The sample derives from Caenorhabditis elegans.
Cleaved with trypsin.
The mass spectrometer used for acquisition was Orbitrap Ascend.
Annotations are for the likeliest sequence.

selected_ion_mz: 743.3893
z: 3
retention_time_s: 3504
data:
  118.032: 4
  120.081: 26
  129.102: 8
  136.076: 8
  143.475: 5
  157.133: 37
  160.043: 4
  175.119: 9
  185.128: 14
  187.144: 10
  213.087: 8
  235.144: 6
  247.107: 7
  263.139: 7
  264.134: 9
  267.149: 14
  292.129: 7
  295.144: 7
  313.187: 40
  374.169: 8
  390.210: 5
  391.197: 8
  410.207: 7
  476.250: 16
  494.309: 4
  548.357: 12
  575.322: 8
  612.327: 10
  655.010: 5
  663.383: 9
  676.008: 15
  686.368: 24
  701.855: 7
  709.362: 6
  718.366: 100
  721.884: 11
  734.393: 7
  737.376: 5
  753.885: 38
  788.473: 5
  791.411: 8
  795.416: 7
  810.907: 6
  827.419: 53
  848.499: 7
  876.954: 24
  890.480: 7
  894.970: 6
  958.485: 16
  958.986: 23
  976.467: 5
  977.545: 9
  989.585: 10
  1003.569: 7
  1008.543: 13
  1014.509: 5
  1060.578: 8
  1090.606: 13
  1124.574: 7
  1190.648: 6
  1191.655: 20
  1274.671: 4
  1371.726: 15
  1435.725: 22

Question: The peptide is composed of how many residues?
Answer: Length: 18 residues.

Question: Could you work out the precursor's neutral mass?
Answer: Result 2227.146 Da; calc: (m/z − 1.00728) × 3.

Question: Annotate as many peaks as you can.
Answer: 175.119 (y1 +R), 548.357 (y4 +FLL), 663.383 (y5 +D), 848.499 (y6 +K(+57.02)), 977.545 (y7 +E), 1124.574 (y8 +M(+15.99)), 612.327 (y9++ +V), 1435.725 (y11 +PD), 718.366 (y11++), 753.885 (y12++ +A), 827.419 (y13++ +F), 876.954 (y14++ +V), 958.485 (y15++ +Y), 185.128 (b2 +AI), 313.187 (b3 +Q), 476.250 (b4 +Y), 575.322 (b5 +V), 890.480 (b8 +FAP), 1060.578 (y8-CH4SO), 1274.671 (y10-CH4SO), 1371.726 (y11-CH4SO), 686.368 (y11-CH4SO++), 709.362 (y11-H2O++), 721.884 (y12-CH4SO++), 795.416 (y13-CH4SO++), 157.133 (a2), 737.376 (precursor-H2O+++), 213.087 (int. PD), 235.144 (int. YV-CO), 263.139 (int. YV), 264.134 (int. QY-CO), 292.129 (int. QY), 391.197 (int. QYV), 410.207 (int. YVF), 120.081 (imm(F)), 136.076 (imm(Y)), 958.986 (y15++ 13C)

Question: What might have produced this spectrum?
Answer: AIQYVFAPDVM(+15.99)EK(+57.02)DFLLR (confidence 0.85)

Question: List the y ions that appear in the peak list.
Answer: y1, y4, y5, y6, y7, y8, y9, y11, y12, y13, y14 and y15.